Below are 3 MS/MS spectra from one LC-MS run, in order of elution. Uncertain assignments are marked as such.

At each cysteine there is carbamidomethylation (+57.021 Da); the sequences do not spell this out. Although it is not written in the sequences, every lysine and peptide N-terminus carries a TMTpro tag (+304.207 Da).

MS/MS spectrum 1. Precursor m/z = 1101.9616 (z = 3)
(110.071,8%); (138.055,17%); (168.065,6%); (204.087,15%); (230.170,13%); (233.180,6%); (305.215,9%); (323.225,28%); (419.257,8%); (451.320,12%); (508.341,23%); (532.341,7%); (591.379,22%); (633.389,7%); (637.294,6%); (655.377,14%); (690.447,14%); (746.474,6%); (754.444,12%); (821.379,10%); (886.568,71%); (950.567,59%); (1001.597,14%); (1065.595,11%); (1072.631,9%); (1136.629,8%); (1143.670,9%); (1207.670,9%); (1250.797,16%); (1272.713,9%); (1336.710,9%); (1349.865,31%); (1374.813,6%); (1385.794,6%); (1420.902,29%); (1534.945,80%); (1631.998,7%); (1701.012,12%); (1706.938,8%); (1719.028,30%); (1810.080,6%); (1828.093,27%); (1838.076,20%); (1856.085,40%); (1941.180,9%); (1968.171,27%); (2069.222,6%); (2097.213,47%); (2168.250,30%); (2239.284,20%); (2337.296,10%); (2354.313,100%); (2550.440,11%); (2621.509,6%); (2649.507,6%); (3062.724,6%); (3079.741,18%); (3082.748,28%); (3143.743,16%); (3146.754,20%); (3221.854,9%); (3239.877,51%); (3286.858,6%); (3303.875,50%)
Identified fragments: none made
Potential peptides: no confident match
Observed mass: 3302.863 Da

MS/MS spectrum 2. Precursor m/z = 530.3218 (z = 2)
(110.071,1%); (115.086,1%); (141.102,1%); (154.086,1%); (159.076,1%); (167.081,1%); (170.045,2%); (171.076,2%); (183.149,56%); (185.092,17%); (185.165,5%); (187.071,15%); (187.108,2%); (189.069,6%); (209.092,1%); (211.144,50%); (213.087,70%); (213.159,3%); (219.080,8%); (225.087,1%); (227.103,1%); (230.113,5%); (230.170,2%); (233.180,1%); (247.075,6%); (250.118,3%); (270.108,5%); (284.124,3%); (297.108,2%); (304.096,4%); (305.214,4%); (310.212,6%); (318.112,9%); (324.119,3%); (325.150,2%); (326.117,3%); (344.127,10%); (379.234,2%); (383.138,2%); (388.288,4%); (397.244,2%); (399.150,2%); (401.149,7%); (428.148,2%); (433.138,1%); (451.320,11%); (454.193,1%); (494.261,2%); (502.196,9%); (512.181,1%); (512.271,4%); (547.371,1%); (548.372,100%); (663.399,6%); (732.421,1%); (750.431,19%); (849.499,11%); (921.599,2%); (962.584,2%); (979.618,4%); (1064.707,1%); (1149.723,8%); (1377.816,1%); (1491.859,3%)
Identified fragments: none made
Potential peptides: none found
Observed mass: 1058.629 Da

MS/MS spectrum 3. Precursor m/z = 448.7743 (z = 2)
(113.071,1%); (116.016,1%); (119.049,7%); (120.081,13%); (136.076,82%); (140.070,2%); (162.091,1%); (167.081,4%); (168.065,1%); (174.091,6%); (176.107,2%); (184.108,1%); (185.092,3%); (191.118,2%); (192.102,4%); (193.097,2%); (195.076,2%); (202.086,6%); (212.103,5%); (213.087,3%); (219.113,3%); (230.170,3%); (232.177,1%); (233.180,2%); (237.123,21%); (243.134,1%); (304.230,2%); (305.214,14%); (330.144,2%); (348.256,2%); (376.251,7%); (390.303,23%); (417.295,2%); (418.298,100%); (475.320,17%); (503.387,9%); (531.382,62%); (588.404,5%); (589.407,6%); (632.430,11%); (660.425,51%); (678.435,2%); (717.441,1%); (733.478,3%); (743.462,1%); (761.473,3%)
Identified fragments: none made
Potential peptides: no confident match
Observed mass: 895.534 Da

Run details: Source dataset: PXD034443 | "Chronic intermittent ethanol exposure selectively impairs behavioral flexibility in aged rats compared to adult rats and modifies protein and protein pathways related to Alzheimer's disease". The material is from Rattus norvegicus. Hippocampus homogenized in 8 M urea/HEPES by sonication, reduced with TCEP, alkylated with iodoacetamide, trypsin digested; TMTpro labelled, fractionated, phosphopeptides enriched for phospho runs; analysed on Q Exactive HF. Sample conditions: material: hippocampus; time: aged (70 weeks old at start); tmt mix: ethanol gavage and water gavage rats; fraction: 18. Digested with trypsin. The instrument was Q Exactive HF.